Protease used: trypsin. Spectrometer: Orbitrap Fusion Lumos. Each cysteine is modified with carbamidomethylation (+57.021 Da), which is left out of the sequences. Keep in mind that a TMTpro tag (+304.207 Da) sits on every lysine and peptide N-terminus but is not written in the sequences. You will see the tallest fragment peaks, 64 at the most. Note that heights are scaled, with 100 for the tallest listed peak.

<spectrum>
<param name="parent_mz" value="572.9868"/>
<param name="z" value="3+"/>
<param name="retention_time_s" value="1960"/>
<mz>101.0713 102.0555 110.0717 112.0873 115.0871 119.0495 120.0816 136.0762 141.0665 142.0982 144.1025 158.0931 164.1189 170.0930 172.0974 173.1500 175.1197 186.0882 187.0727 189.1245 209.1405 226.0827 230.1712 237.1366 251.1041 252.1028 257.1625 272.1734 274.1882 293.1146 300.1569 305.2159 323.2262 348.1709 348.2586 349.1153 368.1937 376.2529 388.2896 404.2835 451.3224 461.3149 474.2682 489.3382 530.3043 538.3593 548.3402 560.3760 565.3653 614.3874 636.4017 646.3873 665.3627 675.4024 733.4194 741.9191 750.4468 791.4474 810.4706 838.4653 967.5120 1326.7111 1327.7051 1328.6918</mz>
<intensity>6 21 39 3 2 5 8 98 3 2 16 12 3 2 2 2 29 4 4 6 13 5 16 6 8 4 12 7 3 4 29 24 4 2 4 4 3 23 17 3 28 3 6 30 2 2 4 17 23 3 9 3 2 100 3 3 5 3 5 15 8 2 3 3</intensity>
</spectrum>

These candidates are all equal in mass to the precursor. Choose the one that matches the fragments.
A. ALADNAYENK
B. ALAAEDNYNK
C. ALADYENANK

C. Matched b and y ions per candidate: 6 for A, 5 for B and 10 for C.

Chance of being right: 99%
Identified fragments:
ion	m/z
immonium E	102.0555
immonium Y	136.0762
internal NA-CO	158.0931
internal NA	186.0882
internal AD	187.0727
internal YE	293.1146
internal LAD	300.1569
tag ion	305.2159
a1	348.2586
b1	376.2529
y1	451.3224
b2	489.3382
y2-NH3	548.3402
b3	560.3760
y2	565.3653
y3	636.4017
b4	675.4024
y4-NH3	733.4194
y4	750.4468
a5	810.4706
b5	838.4653
b6	967.5120